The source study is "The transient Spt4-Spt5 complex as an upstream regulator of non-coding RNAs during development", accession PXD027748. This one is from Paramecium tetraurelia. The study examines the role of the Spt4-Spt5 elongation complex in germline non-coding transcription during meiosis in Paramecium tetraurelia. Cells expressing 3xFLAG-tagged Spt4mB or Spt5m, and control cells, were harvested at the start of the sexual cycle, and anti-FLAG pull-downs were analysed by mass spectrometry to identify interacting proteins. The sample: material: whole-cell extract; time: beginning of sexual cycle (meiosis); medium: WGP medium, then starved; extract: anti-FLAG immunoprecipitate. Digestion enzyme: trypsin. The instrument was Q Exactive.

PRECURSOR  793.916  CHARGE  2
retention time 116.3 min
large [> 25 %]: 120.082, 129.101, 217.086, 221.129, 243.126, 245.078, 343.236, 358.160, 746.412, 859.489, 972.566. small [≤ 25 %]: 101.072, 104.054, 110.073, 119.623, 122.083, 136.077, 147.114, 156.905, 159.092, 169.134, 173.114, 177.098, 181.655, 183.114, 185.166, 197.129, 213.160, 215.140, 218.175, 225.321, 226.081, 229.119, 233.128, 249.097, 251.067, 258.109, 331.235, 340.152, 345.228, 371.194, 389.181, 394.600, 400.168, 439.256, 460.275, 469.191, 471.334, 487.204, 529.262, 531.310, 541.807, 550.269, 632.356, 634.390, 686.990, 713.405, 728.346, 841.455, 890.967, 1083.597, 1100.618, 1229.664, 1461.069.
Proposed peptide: DELEQILNTAELAK (99%)
Modifications: none | Calculated monoisotopic mass: 1585.8199 Da | Share of listed intensity explained: 55% | Cleavages seen: 11 of 13 | Taxon: Paramecium tetraurelia | Measured neutral mass: 1585.817 Da | Order taken from the database: D1-E2, L12-A13
Ions assigned:
245.08 b2
859.49 y8
129.10 y1-H2O
746.41 y7
358.16 b3
217.09 a2
972.57 y9
1100.62 y10
147.11 y1
371.19 int(LEQ)
1083.60 y10-NH3
101.07 imm(Q)
632.36 y6
487.20 b4
1229.66 y11
331.24 y3
531.31 y5
258.11 int(EQ)
728.35 b6
460.28 y4
340.15 b3-H2O
541.81 y10-H2O(2+)
469.19 b4-H2O